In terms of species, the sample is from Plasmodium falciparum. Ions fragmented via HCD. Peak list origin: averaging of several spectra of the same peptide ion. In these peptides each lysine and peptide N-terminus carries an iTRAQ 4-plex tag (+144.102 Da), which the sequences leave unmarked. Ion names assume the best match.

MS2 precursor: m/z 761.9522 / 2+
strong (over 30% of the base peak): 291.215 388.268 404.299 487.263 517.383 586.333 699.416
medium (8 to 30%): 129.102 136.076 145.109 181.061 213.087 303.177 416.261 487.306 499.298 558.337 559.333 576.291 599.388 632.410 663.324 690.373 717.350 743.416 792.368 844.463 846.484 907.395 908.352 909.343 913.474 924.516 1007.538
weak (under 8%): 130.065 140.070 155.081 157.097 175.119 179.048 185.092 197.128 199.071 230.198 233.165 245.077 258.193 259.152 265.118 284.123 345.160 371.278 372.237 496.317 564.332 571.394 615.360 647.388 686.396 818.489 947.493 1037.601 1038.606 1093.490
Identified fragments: {"y1": 291.22, "y2": 404.30, "y3": 517.38, "y4": 632.41, "y6": 924.52, "y7": 1037.60, "b1": 258.19, "b2": 371.28, "b4": 599.39, "a1": 230.20, "a4": 571.39, "imm. Y": 136.08, "tag ion": 145.11, "y7 isotope": 1038.61}
Call: LIDIYEDILK (prob. 99%)
Elemental formula: C66[13C]6H119N13[15N]2O20
Stretches of unproven order: Y5-E6